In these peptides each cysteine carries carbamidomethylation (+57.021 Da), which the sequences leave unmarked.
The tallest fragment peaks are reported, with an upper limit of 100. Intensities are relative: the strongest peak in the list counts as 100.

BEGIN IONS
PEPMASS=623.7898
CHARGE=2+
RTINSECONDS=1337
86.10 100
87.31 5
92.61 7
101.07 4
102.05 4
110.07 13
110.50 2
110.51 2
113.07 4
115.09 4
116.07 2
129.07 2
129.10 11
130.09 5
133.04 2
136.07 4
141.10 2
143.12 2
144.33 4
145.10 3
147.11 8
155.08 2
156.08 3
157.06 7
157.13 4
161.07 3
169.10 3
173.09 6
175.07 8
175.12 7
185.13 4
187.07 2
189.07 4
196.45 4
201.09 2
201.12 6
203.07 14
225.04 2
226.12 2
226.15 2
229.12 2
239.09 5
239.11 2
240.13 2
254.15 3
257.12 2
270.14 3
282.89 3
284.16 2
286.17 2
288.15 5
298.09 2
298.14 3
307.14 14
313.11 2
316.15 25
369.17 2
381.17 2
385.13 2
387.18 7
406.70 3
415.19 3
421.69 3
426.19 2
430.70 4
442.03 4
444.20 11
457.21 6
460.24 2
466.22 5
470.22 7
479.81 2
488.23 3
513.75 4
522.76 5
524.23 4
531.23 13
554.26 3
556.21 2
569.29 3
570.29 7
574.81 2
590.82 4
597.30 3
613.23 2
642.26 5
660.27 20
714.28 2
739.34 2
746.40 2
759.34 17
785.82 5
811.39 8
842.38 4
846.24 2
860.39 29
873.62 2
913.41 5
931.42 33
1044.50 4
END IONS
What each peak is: 147.11 = y1 +K; 307.14 = y2 +C; 444.20 = y3 +H; 531.23 = y4 +S; 660.27 = y5 +E; 759.34 = y6 +V; 860.39 = y7 +T; 430.70 = y7^2+; 931.42 = y8 +A; 466.22 = y8^2+; 1044.50 = y9 +I; 522.76 = y9^2+; 203.07 = b2 +SD; 316.15 = b3 +I; 387.18 = b4 +A; 488.23 = b5 +T; 129.10 = y1-H2O; 130.09 = y1-NH3; 426.19 = y3-H2O; 642.26 = y5-H2O; 842.38 = y7-H2O; 421.69 = y7-H2O^2+; 913.41 = y8-H2O; 457.21 = y8-H2O^2+; 513.75 = y9-H2O^2+; 298.14 = b3-H2O; 369.17 = b4-H2O; 470.22 = b5-H2O; 569.29 = b6-H2O; 175.07 = a2; 288.15 = a3; 460.24 = a5; 145.10 = internal AT-CO; 155.08 = internal AT-H2O; 157.13 = internal IA-CO; 173.09 = internal AT; 185.13 = internal IA; 201.12 = internal TV; 229.12 = internal DI; 286.17 = internal IAT; 298.09 = internal HC; 385.13 = internal SHC; 86.10 = imm. L/I; 102.05 = imm. E; 110.07 = imm. H; 133.04 = imm. C(cam)
Call: SDIATVESHCK
P(correct): 99%
Next best: nothing close
Chemical formula: C50H83N15O20S | Bond coverage: 9 of 10 | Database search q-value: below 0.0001 | From protein: Envoplakin-like (LOC115575925, A0A671TZM8) | Position in protein: 776-786 | Taxon: Sparus aurata | Observed mass: 1245.565 Da | Order not shown by the fragments: S1-D2

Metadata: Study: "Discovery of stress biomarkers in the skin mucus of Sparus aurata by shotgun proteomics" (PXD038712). The sample under study is from Sparus aurata. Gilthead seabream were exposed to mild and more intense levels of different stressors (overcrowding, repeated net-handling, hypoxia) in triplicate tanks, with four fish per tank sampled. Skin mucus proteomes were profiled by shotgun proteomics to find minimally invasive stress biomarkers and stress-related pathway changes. The proteins underwent trypsin digestion. Recorded on Q Exactive.